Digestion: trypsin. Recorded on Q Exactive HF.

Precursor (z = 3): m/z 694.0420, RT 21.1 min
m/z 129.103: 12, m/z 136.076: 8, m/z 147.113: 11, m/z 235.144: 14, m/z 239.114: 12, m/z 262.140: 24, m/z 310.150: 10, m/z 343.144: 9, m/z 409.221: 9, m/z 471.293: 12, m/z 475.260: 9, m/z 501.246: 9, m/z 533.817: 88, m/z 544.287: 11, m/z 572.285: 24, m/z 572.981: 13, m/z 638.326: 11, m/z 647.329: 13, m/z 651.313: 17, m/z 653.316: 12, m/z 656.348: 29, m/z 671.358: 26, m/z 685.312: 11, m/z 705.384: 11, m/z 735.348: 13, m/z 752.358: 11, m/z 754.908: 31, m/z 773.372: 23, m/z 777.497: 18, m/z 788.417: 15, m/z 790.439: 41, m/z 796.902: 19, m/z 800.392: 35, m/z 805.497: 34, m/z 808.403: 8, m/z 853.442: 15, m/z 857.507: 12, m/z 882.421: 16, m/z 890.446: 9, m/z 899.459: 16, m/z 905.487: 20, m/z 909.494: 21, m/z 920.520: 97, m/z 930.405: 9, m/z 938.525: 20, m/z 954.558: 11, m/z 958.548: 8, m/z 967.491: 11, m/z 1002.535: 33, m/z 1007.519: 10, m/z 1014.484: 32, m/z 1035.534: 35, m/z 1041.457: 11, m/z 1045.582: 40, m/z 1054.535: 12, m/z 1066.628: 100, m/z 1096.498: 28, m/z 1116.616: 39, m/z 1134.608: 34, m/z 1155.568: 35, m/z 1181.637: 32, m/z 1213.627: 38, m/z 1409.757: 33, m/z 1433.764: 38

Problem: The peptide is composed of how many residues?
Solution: 18 residues in total.

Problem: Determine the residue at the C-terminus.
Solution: K, that is, lysine.

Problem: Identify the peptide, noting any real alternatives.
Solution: YVTHAVEVDPERPVLIDK
Confidence: 99%

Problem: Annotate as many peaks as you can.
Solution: 129.103 y1-H2O, 136.076 immonium Y, 147.113 y1, 235.144 a2, 239.114 TH internal, 262.140 y2, 310.150 THA internal, 409.221 VTHA internal, 501.246 b4, 533.817 y9^2, 544.287 a5, 572.285 b5, 572.981 y15^3, 671.358 b6, 705.384 y12^2, 754.908 y13^2, 790.439 y14^2, 796.902 b14^2, 800.392 b7, 853.442 b15^2, 899.459 b8, 909.494 y16^2, 967.491 b17^2, 1014.484 b9, 1066.628 y9, 1181.637 y10, 1409.757 y12